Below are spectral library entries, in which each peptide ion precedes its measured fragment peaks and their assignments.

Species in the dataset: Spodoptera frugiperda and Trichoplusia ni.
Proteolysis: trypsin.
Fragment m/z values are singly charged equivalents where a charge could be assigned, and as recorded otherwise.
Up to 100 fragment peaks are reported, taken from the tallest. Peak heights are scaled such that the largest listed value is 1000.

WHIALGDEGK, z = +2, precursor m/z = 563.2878
324.146 [1000](b2) 800.415 [840]
110.072 [659](imm H) 129.102 [658](y1-H2O)
211.144 [591] 183.149 [567]
767.461 [550] 147.113 [520](y1)
601.313 [498] 802.430 [470](y8)
689.346 [468](y7) 799.413 [460]
204.134 [391](y2) 159.092 [376](imm W)
175.119 [351] 187.108 [346](y2-NH3)
307.119 [343] 130.086 [333](y1-NH3)
315.166 [308](y3-H2O) 136.076 [286]
224.118 [284] 159.113 [270]
437.230 [238](b3) 333.177 [231](y3)
120.081 [227] 939.495 [224](y9)
505.224 [216](y5) 618.309 [213](y6)
223.156 [209] 171.113 [186]
670.409 [181] 166.061 [168]
286.176 [153] 251.151 [152]
195.088 [145] 1108.545 [145]
296.152 [140](a2) 186.124 [136](y2-H2O)
838.499 [130] 776.370 [126]
709.436 [125] 199.108 [124]
798.412 [122] 600.309 [116]
913.497 [114] 782.398 [107]
244.165 [103] 185.129 [98]
766.458 [98] 1414.775 [90]
141.102 [87] 286.138 [86](int(LGD))
937.565 [84] 183.055 [83]
143.118 [82] 158.092 [78]
1329.686 [78] 170.060 [77]
584.285 [76] 115.087 [75]
383.732 [74] 173.129 [74]
169.097 [72] 255.145 [70]
756.393 [70] 157.133 [69]
234.145 [67] 491.238 [65]
116.071 [65] 448.204 [63](y4)
267.117 [63] 569.267 [62]
215.139 [62] 357.176 [61](int(ALGD))
235.144 [58] 201.124 [57]
374.208 [55] 241.156 [54]
352.197 [53] 308.197 [51]
669.405 [50] 723.374 [50]
187.143 [49] 126.055 [49]
200.139 [48] 324.228 [48]
751.364 [47] 143.082 [46]
508.268 [45](b4) 1010.548 [45]
392.208 [45] 197.129 [45]
246.181 [45] 638.287 [44]
242.150 [44](int(ALG)) 183.115 [42]
159.077 [41] 130.066 [40]
216.133 [39] 545.233 [39]
Confidence in the match: firm, 99%

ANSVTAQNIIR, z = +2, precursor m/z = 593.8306
815.473 [1000](y7) 255.109 [531](b3-H2O)
186.087 [418](b2) 527.330 [353]
529.336 [335] 714.425 [322](y6)
175.119 [312](y1) 1001.574 [273](y9)
273.119 [226](b3) 110.072 [222]
914.541 [197](y8) 643.388 [188](y5)
169.061 [184](b2-NH3) 159.113 [158](int(SV-CO))
327.166 [144] 141.066 [140]
129.102 [120] 309.155 [114]
136.076 [109] 515.331 [107](y4)
235.108 [97] 288.203 [93](y2)
238.082 [92] 973.486 [89]
147.113 [87] 428.287 [81]
120.081 [77] 158.092 [69](a2)
130.087 [63] 836.425 [62]
141.102 [60] 771.449 [57]
256.092 [56](b3-NH3) 326.182 [53]
187.108 [53](int(SV)) 202.082 [50](int(NS))
234.145 [50] 218.150 [46]
626.360 [46](y5-NH3) 336.166 [45]
596.377 [45] 983.565 [43](y9-H2O)
401.287 [42](y3) 354.177 [40](b4-H2O)
275.127 [40] 271.176 [40](y2-NH3)
223.107 [38] 173.092 [37](int(TA))
228.098 [37] 243.109 [34](int(QN))
169.097 [34](int(SV-H2O)) 239.114 [34]
211.144 [34] 201.123 [33](int(VT))
415.190 [33](int(TAQN)) 145.097 [32](int(TA-CO))
797.462 [31](y7-H2O) 183.149 [30]
184.072 [29](int(NS-H2O)) 438.195 [29]
798.449 [28](y7-NH3) 237.124 [28]
983.557 [25] 352.198 [25]
245.124 [24](a3) 152.034 [24]
200.139 [24](int(NI-CO)) 636.289 [24]
187.144 [24] 200.103 [22](int(AQ))
228.134 [22](int(NI)) 237.098 [22]
498.304 [22](y4-NH3) 341.181 [21]
689.358 [20] 755.384 [19]
183.113 [19](int(VT-H2O)) 129.066 [19]
544.275 [19](b6) 672.327 [18](b7)
528.273 [18] 173.128 [18](int(VT-CO))
511.248 [17] 225.099 [17]
174.087 [17](int(NS-CO)) 155.081 [17](int(TA-H2O))
427.233 [16](int(AQNI)) 500.293 [16]
499.227 [16] 456.208 [15](b5-NH3)
210.087 [15] 116.071 [15]
697.397 [14](y6-NH3) 248.103 [14]
705.422 [14] 157.061 [14]
175.088 [14] 241.130 [14]
1126.584 [14] 410.206 [13]
Confidence in the match: firm, 99%

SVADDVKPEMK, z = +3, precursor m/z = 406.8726
728.356 [1000] 504.243 [923](y4)
175.119 [811] 159.113 [760](a2)
197.128 [700] 129.102 [537](y1-H2O)
304.161 [424] 371.240 [414]
110.071 [347] 136.076 [336]
274.187 [317] 120.081 [308]
533.283 [290] 147.113 [276](y1)
170.060 [260] 242.077 [229]
634.331 [217] 130.086 [178](y1-NH3)
617.325 [173] 187.144 [170]
302.098 [163] 225.123 [157]
278.153 [156](y2) 700.359 [155]
696.403 [145] 472.287 [142]
433.204 [134] 597.279 [132]
158.092 [131] 247.108 [130]
187.108 [129](b2) 169.133 [127]
422.181 [114] 125.107 [114]
142.123 [112] 251.150 [112]
785.322 [111] 312.178 [110]
538.346 [110] 132.081 [109]
296.160 [109] 159.092 [106]
698.324 [105] 493.218 [101]
152.107 [97] 656.280 [94]
684.328 [91] 287.137 [90]
114.092 [90] 141.066 [84]
312.152 [81] 486.233 [80](y4-H2O)
115.087 [80] 187.071 [77]
227.102 [77] 389.144 [75]
129.066 [75] 282.217 [73]
112.087 [71] 632.344 [71](y5)
366.151 [71] 357.249 [70]
201.087 [69] 215.139 [65]
503.257 [65] 461.695 [62]
159.076 [61] 183.149 [61]
116.071 [61] 1032.502 [57](y9)
678.391 [57] 601.326 [56]
701.336 [53] 393.224 [51]
487.216 [51] 186.123 [50]
398.166 [49] 165.102 [49]
425.262 [49] 166.061 [49]
225.098 [49] 390.130 [47]
684.322 [46] 181.097 [46]
233.165 [45] 577.334 [45]
710.344 [45] 372.119 [45]
157.133 [45] 223.155 [43]
961.462 [43](y8) 244.165 [41]
549.245 [41] 226.118 [40]
185.071 [39] 605.340 [38]
731.408 [38](y6) 685.342 [37]
644.315 [37] 793.415 [35]
Confidence in the match: firm, 99%

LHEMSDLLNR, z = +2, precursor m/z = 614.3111
251.150 [1000](b2) 175.119 [909](y1)
110.072 [836](imm H) 977.471 [835](y8)
848.428 [514](y7) 284.124 [455]
636.288 [439] 166.061 [429]
129.102 [426] 515.330 [394](y4)
234.124 [363] 836.403 [358]
1114.534 [328](y9) 328.198 [327]
380.193 [301](b3) 223.156 [293](a2)
327.202 [279] 120.081 [264]
737.336 [245] 267.109 [244]
147.113 [226] 158.092 [222](y1-NH3)
228.135 [212] 136.076 [209]
187.144 [204] 171.113 [188]
456.318 [185] 717.389 [182](y6)
959.457 [177](y8-H2O) 130.086 [167]
597.375 [164] 427.267 [155]
178.134 [138] 185.056 [137]
782.403 [120] 338.182 [119]
412.292 [116] 897.431 [114]
201.123 [112] 271.176 [112]
215.139 [110] 169.134 [103]
864.454 [103] 1011.515 [98]
117.102 [95] 249.099 [95]
143.118 [95] 239.114 [95]
211.107 [94] 380.142 [92]
522.208 [92] 601.359 [91]
270.181 [89] 519.307 [88]
693.308 [88] 226.119 [84]
1078.511 [79] 197.129 [79]
272.135 [78](y2-NH3) 342.177 [76]
183.113 [75] 112.087 [75](imm R-NH3)
440.288 [73] 529.234 [69]
217.136 [68] 246.181 [68]
527.356 [68] 999.390 [67]
142.123 [65] 579.361 [65]
863.454 [62] 1192.579 [61]
299.114 [61] 786.452 [61]
115.087 [59] 630.357 [59](y5)
299.207 [59] 341.217 [59](int(LLN))
211.144 [57] 618.302 [57]
200.139 [57] 227.103 [56]
600.357 [56] 596.392 [54]
619.256 [54] 186.123 [52]
385.218 [52](y3-NH3) 402.242 [51](y3)
141.102 [50] 213.160 [49]
1079.542 [47] 157.109 [47](y1-H2O)
138.066 [46] 116.071 [46]
199.181 [46] 998.417 [45]
173.128 [45] 169.097 [45]
935.480 [44] 1113.462 [43]
Confidence in the match: firm, 99%

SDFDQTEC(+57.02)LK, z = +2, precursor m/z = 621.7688
120.081 [1000](imm F) 147.113 [241](y1)
157.061 [218] 110.072 [217]
203.066 [214](b2) 893.400 [195](y7)
129.102 [182](y1-H2O) 420.227 [182](y3)
650.317 [180](y5) 175.071 [164](a2)
136.076 [143] 761.350 [140](y6-NH3)
130.086 [139](y1-NH3) 235.107 [135](int(DF-CO))
326.643 [130] 263.103 [127](int(DF))
218.150 [109] 778.376 [91](y6)
1052.628 [91] 549.268 [86](y4)
260.197 [83](y2) 815.343 [70]
787.508 [67] 326.144 [67]
760.366 [66](y6-H2O) 115.050 [64]
266.125 [64] 652.278 [63]
308.136 [58] 133.043 [55](imm C(cam))
1040.470 [55](y8) 244.093 [52](int(DQ))
304.129 [51] 131.081 [44]
892.471 [43] 394.177 [43]
246.127 [42](int(C(+57.02)L-CO)) 391.123 [42]
531.259 [42](y4-H2O) 915.568 [41]
217.097 [41] 175.119 [34]
743.342 [32] 343.171 [32]
213.087 [31](int(TE-H2O)) 225.099 [31]
331.233 [30] 432.283 [30]
274.122 [29](int(C(+57.02)L)) 1017.597 [28]
454.202 [28] 155.093 [27]
350.134 [27](b3) 876.378 [27](y7-NH3)
244.165 [27] 1240.708 [26]
898.547 [26] 488.284 [26]
820.388 [24] 185.092 [24]
200.139 [24] 809.431 [24]
332.124 [24](b3-H2O) 474.187 [24]
503.317 [23] 231.097 [21](int(TE))
786.509 [21] 465.161 [21](b4)
625.311 [21] 910.485 [20]
491.203 [20] 359.157 [20](int(QTE))
163.087 [20] 938.443 [19]
875.394 [18](y7-H2O) 212.103 [18](int(QT-H2O))
738.394 [18] 230.114 [18](int(QT))
438.272 [17] 456.170 [16]
246.098 [16] 411.150 [15]
185.071 [15] 705.359 [15]
413.205 [15] 140.071 [15]
161.092 [14] 624.309 [14]
502.160 [14] 378.128 [14](int(DFD))
772.319 [14] 138.066 [14]
133.060 [14] 487.252 [13]
885.397 [13] 704.378 [13]
249.123 [13] 216.098 [13](int(DQ-CO))
242.186 [13](y2-H2O) 249.098 [13]
Confidence in the match: firm, 99%